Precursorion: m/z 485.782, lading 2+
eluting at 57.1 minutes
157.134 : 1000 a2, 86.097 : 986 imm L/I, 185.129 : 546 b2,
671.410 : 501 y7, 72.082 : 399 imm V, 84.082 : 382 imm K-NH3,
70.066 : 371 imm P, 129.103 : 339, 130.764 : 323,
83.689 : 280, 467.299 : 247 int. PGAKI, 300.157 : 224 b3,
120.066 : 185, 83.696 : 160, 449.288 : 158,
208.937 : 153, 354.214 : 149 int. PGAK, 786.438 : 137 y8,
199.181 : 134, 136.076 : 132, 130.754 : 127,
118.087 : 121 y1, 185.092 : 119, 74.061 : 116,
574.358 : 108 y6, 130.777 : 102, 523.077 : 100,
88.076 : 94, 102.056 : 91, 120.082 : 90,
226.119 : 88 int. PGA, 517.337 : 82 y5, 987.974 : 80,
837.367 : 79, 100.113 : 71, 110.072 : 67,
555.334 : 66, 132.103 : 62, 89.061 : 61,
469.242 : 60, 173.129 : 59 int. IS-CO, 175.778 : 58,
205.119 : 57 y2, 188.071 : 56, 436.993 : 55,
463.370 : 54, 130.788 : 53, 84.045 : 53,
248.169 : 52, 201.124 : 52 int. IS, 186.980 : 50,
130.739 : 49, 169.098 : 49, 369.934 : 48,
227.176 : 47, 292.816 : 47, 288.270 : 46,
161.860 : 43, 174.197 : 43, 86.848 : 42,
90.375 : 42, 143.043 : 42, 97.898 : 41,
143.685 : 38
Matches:
1) ALDPGAKISV, almost certain
Explained intensity: 56%
Backbone bonds with an ion: 6 of 9
Source protein: Dolichyl-diphosphooligosaccharide--protein glycosyltransferase subunit 1 (RPN1, P04843)
Residues: 120-129
Taxon: Homo sapiens
Order taken from the database: A1-L2, A6-I8

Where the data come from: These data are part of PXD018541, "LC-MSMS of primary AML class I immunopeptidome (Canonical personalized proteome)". The sample material stems from Homo sapiens. Conditions of this sample: material: leukemic blasts; clinical group: acute myeloid leukemia; extract: MHC class I peptides. Was there a digestion step? No, the peptides were measured without protease treatment. Note that the instrument was Q Exactive HF.